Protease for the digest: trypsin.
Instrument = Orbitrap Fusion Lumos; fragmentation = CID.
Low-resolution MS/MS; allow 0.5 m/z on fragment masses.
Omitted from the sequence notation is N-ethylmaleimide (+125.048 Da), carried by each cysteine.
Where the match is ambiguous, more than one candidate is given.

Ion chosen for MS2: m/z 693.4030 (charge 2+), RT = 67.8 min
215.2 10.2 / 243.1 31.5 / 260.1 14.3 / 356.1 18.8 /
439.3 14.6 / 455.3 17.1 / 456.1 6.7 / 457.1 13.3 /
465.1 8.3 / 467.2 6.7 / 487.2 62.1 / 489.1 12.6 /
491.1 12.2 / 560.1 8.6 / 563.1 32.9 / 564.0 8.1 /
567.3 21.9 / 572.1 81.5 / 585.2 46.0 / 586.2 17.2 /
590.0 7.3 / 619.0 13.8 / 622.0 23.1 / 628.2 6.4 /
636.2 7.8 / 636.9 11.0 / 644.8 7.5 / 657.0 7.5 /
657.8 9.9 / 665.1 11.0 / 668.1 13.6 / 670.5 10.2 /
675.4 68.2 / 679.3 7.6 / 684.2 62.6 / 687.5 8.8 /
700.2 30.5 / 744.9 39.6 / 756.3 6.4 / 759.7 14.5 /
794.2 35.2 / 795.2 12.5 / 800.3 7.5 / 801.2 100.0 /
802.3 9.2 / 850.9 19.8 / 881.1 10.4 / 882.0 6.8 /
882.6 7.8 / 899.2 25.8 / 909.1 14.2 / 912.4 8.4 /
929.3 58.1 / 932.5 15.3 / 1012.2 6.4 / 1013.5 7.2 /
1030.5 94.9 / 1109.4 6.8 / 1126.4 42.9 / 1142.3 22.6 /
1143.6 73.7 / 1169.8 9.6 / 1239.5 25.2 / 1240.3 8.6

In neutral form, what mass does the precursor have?
Computed: 1384.791 Da. Method: (m/z − 1.00728) × 2.

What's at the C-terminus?
Lysine, symbol K.

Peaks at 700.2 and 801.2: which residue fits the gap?
The step is 101.0; threonine (T) has residue mass 101.0 and matches it.

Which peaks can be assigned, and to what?
b2+ 243.1 | y2+ 260.1 | b3+ 356.1 | b4-H2O+ 439.3 | b4+ 457.1 | y8++ 465.1 | y4+ 487.2 | b5-H2O+ 567.3 | y10++ 572.1 | b5+ 585.2 | y11++ 636.9 | b6-H2O+ 668.1 | precursor-H2O++ 684.2 | y6+ 700.2 | b7+ 800.3 | y7+ 801.2 | y7+ isotope 802.3 | b8+ 899.2 | y8-NH3+ 912.4 | y8+ 929.3 | y9-H2O+ 1012.2 | y9+ 1030.5 | b10-NH3+ 1109.4 | b10+ 1126.4 | y10+ 1143.6 | b11+ 1239.5 | b11+ isotope 1240.3

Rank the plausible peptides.
IELTQTNVNILK, probability 99%

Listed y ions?
y2, y4, y6, y7, y8, y9, y10 and y11.

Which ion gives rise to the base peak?
It is y7+ at m/z 801.2: the last 7 residues (TNVNILK), charge 1+.

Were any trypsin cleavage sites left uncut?
No missed cleavages.

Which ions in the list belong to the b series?
b2, b3, b4, b5, b7, b8, b10 and b11.